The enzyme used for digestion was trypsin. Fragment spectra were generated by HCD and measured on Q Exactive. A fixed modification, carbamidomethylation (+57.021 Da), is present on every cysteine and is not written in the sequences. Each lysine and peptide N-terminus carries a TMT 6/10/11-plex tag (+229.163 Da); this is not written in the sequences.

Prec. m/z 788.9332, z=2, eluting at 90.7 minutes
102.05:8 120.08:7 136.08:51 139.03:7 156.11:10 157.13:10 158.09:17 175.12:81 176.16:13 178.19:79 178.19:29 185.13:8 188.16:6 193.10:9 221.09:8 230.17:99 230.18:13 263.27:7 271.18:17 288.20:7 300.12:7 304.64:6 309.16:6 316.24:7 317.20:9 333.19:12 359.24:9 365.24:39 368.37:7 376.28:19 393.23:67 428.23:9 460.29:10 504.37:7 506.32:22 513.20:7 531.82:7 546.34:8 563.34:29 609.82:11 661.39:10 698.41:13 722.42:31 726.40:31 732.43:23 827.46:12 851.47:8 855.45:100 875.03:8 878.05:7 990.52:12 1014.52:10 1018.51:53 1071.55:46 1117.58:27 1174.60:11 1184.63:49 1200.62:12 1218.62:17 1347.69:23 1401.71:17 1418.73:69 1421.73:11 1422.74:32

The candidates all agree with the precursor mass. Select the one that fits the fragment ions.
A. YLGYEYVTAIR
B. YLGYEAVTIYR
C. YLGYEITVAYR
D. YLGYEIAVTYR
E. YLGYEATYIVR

A, peptide YLGYEYVTAIR. For the b and y ions, the match counts are 17 for A, 11 for B, 11 for C, 11 for D and 11 for E.

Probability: 99%
Ions assigned: 102.05 = immonium E | 136.08 = immonium Y | 157.13 = int(AI-CO) | 158.09 = y(1)-NH3 | 175.12 = y(1) | 185.13 = int(AI) | 193.10 = int(GY-CO) | 221.09 = int(GY) | 230.17 = whole tag | 271.18 = y(2)-NH3 | 288.20 = y(2) | 359.24 = y(3) | 365.24 = a(1) | 393.23 = b(1) | 460.29 = y(4) | 506.32 = b(2) | 513.20 = int(GYEY) | 563.34 = b(3) | 698.41 = a(4) | 722.42 = y(6) | 726.40 = b(4) | 851.47 = y(7) | 855.45 = b(5) | 990.52 = a(6) | 1014.52 = y(8) | 1018.51 = b(6) | 1071.55 = y(9) | 1117.58 = b(7) | 1184.63 = y(10) | 1200.62 = b(8)-H2O | 1218.62 = b(8)